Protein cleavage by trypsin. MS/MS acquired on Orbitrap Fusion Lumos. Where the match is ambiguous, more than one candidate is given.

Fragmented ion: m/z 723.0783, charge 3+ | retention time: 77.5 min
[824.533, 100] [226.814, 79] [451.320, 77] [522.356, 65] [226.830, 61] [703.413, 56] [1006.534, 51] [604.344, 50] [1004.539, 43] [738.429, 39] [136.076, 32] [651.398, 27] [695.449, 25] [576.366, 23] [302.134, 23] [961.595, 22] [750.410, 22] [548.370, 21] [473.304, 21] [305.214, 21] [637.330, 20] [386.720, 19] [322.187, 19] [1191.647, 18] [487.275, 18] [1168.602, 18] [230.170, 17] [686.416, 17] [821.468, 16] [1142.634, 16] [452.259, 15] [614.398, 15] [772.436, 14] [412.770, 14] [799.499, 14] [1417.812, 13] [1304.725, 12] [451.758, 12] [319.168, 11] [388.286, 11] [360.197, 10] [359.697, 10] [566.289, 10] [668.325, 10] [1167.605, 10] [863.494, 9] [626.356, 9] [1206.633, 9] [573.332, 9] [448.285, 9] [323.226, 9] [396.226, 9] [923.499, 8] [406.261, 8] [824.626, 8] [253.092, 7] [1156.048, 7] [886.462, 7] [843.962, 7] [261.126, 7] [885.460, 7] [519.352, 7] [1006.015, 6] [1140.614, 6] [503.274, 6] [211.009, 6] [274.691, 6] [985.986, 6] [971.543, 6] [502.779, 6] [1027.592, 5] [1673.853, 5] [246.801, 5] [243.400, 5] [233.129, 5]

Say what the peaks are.
intact tag	305.214
y8²⁺	412.770
b2	566.289
b3-CH4SO	573.332
y6	614.398
b3	637.330
b4-CH4SO	686.416
b4	750.410
b5-CH4SO	799.499
y8	824.533
b5	863.494
y9	961.595
b8-CH4SO	1142.634
y11	1191.647
b8	1206.633
y12	1304.725
y13	1417.812

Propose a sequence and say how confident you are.
#1 (+304.21)-M(+15.99)NAIIIDDHPLAIAAIR, 99%